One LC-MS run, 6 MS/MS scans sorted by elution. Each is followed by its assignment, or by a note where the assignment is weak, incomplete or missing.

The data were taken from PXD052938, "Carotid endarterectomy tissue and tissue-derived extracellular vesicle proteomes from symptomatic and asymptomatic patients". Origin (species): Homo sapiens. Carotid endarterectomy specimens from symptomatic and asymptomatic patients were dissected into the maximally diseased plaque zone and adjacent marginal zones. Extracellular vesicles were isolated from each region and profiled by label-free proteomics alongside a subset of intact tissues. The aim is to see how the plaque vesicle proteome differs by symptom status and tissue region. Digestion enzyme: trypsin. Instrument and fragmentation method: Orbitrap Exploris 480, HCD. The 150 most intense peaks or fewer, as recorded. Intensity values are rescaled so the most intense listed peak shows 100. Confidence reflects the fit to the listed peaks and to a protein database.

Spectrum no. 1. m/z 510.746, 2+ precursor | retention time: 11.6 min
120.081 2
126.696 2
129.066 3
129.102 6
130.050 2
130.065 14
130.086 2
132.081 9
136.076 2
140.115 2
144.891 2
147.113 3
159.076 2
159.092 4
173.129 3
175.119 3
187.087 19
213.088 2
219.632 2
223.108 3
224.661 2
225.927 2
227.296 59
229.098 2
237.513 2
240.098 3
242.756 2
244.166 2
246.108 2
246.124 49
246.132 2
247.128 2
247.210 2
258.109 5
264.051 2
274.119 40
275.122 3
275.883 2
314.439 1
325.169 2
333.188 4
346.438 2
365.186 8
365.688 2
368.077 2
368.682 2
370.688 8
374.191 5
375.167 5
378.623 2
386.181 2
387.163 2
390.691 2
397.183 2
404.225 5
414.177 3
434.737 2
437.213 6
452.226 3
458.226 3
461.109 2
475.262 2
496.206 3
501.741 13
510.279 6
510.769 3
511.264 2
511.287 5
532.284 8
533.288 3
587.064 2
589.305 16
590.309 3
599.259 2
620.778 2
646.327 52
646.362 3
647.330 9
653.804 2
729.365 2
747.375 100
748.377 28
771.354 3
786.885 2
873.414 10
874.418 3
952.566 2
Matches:
1) SWTGGGAAASR, probability 99%
Calculated monoisotopic mass: 1019.4785 Da
Backbone bonds with an ion: 8 of 10
Source protein: Protease 1 (P15636)
Location: 438-448
Species: Achromobacter lyticus
Stretches of unproven order: S1-W2, A9-S10
Peak identities: GA internal 129.066; TG internal 159.076; imm(W) 159.092; y1 175.119; a2 246.124; a2 isotope 247.128; b2 274.119; b2 isotope 275.122; y3 333.188; y9-18(2+) 365.186; y9-18(2+) isotope 365.688; y9(2+) 374.191; b3 375.167; y4 404.225; b4-18 414.177; y10-18(2+) 458.226; y5 475.262; prec-18(2+) 501.741; y6 532.284; y6 isotope 533.288; y7 589.305; y7 isotope 590.309; b7-18 599.259; y8 646.327; y8 isotope 647.330; y9-18 729.365; y9 747.375; y9 isotope 748.377

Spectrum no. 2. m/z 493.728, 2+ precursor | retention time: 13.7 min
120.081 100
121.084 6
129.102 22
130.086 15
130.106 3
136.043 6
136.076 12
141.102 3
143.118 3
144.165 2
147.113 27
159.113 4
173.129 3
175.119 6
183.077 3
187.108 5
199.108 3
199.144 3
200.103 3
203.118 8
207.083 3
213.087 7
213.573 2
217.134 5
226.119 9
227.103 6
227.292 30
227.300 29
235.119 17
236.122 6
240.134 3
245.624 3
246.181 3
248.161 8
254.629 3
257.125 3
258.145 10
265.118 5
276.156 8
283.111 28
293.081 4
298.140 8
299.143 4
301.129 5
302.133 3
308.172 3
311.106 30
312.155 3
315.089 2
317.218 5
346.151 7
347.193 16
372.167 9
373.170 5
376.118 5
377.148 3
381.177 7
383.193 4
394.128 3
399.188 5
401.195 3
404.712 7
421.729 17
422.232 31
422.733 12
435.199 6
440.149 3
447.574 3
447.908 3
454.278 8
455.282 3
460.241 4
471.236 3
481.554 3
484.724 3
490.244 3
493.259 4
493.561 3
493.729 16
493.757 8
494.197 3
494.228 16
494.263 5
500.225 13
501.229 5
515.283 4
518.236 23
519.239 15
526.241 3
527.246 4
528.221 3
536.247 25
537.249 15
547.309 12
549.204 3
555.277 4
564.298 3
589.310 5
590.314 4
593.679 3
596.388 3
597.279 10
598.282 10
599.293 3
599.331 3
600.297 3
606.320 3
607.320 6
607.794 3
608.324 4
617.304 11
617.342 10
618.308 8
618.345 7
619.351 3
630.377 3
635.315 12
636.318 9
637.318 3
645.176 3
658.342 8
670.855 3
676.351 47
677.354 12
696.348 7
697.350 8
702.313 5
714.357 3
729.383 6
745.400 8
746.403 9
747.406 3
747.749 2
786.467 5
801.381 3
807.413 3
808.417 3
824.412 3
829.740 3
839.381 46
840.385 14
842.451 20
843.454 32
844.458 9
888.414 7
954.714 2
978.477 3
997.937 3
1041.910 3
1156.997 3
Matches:
1) FM[+31.9898]ETVAEK, probability 90%
Calculated monoisotopic mass: 985.4426 Da
Backbone bonds with an ion: 6 of 7
Source protein: Clusterin (CLU, P10909)
Location: 430-437
Species: Homo sapiens
Stretches of unproven order: T4-V5
Peak identities: imm(F) 120.081; imm(F) isotope 121.084; y1-18 129.102; y1-17 130.086; y1-18 isotope 130.106; y1 147.113; y2-18 258.145; y2 276.156; a2 283.111; b2 311.106; y3 347.193; M[+31.9898]ET-18 internal 376.118; M[+31.9898]ET internal 394.128; b3 440.149; prec-18(2+) 484.724; prec(2+) 493.729; prec(2+) isotope 494.228; y5 547.309; y6-18 658.342; y6 676.351; y6 isotope 677.354; y7 839.381; y7 isotope 840.385

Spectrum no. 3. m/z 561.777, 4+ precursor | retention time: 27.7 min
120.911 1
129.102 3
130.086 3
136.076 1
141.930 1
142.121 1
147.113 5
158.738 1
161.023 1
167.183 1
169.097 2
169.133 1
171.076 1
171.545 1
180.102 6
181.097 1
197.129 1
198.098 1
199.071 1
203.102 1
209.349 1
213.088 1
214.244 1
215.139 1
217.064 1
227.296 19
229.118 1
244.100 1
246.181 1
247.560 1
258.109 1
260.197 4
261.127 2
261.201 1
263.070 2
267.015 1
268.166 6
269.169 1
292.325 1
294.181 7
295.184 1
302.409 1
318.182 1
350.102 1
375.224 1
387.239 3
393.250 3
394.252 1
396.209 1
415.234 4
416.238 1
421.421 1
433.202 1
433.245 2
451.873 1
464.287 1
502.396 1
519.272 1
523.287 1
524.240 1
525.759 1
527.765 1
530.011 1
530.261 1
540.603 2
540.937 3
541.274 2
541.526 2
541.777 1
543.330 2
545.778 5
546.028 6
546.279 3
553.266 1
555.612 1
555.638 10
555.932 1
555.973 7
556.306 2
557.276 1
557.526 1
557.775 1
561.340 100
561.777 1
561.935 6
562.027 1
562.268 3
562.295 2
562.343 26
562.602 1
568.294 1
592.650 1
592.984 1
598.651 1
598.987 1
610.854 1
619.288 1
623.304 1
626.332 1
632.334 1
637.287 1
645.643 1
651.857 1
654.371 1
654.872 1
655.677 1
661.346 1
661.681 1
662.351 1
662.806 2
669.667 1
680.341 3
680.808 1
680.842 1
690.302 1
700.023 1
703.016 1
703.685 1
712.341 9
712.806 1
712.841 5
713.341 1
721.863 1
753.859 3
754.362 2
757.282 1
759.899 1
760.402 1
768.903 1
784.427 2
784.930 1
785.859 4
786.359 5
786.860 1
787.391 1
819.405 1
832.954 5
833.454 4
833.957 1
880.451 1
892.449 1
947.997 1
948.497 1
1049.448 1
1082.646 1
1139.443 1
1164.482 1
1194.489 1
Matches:
1) M[+15.9949]DSTEPPYSQK[+28.0313]RYEEIVK, probability 75%
2) M[+15.9949]DSTEPPYSQKR[+28.0313]YEEIVK, probability 5%
3) other, probability 20%
Peak identities, assuming the first: y1-18 129.102; y1-17 130.086; imm(Y) 136.076; y1 147.113; b2-64 199.071; y2 246.181; b2 263.070; b3 350.102; y12(3+) 523.287; prec-64(4+) 545.778; prec-64(4+) isotope 546.028; prec-64(4+) 2nd isotope 546.279; y13(3+) 555.638; y13(3+) isotope 555.973; y13(3+) 2nd isotope 556.306; prec-18(4+) 557.276; prec-17(4+) 557.526; prec-17(4+) isotope 557.775; prec(4+) 561.777; prec(4+) isotope 562.027; y14(3+) 598.651; y14(3+) isotope 598.987; y9(2+) 610.854; y15(3+) 632.334; y10(2+) 654.371; y10(2+) isotope 654.872; y16(3+) 661.346; y16(3+) isotope 661.681; y12(2+) 784.427; y12(2+) isotope 784.930; y13(2+) 832.954; y13(2+) isotope 833.454; y13(2+) 2nd isotope 833.957; y15(2+) 947.997; y15(2+) isotope 948.497

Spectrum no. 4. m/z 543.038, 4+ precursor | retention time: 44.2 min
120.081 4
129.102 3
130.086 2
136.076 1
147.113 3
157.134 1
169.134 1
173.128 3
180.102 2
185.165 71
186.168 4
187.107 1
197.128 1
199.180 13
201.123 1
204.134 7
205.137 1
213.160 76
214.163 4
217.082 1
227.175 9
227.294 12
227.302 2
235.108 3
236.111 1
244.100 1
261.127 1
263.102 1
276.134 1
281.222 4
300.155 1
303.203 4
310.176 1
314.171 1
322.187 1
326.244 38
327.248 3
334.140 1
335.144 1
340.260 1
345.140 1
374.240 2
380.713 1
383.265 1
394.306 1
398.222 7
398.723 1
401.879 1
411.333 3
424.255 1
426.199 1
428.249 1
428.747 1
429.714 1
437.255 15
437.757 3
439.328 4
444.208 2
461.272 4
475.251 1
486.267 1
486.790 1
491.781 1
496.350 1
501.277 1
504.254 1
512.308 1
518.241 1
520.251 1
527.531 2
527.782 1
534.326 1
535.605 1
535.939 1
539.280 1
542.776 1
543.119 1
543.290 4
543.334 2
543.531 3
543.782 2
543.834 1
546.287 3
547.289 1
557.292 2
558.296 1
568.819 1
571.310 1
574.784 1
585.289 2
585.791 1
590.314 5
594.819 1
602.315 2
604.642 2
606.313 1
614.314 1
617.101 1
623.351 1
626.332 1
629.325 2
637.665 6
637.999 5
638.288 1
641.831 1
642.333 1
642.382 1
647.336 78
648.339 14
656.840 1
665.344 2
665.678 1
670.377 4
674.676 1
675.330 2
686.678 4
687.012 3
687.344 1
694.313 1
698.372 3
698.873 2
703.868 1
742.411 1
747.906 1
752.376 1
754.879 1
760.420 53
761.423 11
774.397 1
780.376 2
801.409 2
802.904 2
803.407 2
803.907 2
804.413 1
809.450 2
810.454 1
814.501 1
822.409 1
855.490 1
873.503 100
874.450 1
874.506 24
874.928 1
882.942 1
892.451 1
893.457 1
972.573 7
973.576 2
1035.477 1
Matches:
1) AIHIQAEN[+0.9840]GPHLLVEAEQAK, probability 85%
2) other, probability 15%
Calculated monoisotopic mass: 2168.1226 Da
Backbone bonds with an ion: 9 of 19
Source protein: Hyaluronan and proteoglycan link protein 1 (HAPLN1, P10915)
Location: 29-48
Species: Homo sapiens
Stretches of unproven order: A1-H3, I4-E7, N8-H11, E17-A19
Peak identities: y1-18 129.102; y1-17 130.086; y1 147.113; a2 157.134; y2-17 201.123; b3 322.187; y4 475.251; y9-18(2+) 491.781; y5 546.287; y5 isotope 547.289; b11(2+) 585.289; b11(2+) isotope 585.791; b12(2+) 641.831; b12(2+) isotope 642.333; y6 675.330; b13(2+) 698.372; b13(2+) isotope 698.873; y13(2+) 703.868; b14(2+) 747.906; y7 774.397

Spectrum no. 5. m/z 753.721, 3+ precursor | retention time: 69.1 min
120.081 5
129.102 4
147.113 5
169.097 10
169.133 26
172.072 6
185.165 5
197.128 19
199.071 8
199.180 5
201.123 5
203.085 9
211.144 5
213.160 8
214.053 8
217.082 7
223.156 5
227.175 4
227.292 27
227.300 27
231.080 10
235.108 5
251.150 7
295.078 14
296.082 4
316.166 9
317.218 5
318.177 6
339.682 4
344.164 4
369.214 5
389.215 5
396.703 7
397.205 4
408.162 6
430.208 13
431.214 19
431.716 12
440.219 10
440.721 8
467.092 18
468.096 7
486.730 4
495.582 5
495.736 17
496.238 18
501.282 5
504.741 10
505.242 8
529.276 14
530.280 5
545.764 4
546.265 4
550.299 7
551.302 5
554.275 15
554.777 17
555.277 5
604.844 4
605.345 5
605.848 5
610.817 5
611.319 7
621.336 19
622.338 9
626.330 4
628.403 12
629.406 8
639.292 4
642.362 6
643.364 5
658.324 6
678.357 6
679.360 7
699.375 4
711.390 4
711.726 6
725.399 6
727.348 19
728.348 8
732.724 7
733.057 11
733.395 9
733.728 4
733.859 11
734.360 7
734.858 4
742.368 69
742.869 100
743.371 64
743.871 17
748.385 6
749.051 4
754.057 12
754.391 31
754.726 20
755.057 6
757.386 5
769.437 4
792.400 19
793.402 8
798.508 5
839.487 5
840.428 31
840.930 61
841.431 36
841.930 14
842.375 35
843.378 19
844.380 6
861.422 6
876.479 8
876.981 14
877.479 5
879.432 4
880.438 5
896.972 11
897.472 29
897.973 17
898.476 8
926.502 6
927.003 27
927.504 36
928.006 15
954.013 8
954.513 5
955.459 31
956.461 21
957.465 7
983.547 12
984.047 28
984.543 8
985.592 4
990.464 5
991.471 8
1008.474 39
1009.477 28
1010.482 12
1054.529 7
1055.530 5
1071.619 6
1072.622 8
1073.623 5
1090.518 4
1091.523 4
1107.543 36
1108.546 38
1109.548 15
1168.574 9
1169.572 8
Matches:
1) MM[+31.9898]ITSQDVLHSWAVPTLGLK, probability 25%
2) M[+31.9898]MITSQDVLHSWAVPTLGLK, probability 10%
3) other, probability 65%
Peak identities, assuming the first: y1-18 129.102; y1 147.113; b2 295.078; b2 isotope 296.082; y3 317.218; b3 408.162; y11(2+) 604.844; y11(2+) isotope 605.345; y11(2+) 2nd isotope 605.848; y6 628.403; y6 isotope 629.406; y8 798.508; y17(2+) 926.502; b18-18(2+) 991.471; y10 1071.619

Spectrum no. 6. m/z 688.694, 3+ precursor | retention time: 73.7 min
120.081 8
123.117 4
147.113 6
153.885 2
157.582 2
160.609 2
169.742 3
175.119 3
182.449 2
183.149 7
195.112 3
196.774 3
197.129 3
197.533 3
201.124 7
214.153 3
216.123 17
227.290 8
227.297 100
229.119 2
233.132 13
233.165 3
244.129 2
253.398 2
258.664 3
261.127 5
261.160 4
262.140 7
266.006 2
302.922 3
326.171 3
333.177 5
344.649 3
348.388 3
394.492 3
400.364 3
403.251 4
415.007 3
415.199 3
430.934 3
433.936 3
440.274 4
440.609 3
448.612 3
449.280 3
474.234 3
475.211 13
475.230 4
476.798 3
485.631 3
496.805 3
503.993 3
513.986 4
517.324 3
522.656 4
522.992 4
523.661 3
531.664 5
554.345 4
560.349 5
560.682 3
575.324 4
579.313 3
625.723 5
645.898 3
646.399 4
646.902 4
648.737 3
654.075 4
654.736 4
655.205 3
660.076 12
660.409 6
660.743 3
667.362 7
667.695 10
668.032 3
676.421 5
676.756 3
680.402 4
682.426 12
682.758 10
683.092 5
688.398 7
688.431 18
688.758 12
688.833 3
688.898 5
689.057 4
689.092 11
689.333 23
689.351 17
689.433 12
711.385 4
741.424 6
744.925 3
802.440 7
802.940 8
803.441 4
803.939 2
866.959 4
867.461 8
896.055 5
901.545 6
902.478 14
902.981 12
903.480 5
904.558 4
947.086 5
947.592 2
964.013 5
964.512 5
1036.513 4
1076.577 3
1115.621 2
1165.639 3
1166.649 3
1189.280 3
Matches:
1) M[+15.9949]LAEDELRDAVLLVFAN[+0.9840]K, probability 99%
Calculated monoisotopic mass: 2063.0609 Da
Backbone bonds with an ion: 10 of 17
Stretches of unproven order: M1-L2, L7-A10, V11-L13, V14-F15
Peak identities: imm(F) 120.081; y1 147.113; b2-64 197.129; a2 233.132; y2-18 244.129; b2 261.127; y2 262.140; y3 333.177; y5 579.313; prec-64(3+) 667.362; prec-64(3+) isotope 667.695; prec-64(3+) 2nd isotope 668.032; y12(2+) 680.402; y13(2+) 744.925; y14(2+) 802.440; y14(2+) isotope 802.940; y14(2+) 2nd isotope 803.441; y14(2+) 3rd isotope 803.939; y15(2+) 866.959; y15(2+) isotope 867.461; y16(2+) 902.478; y16(2+) isotope 902.981; y16(2+) 2nd isotope 903.480; y8 904.558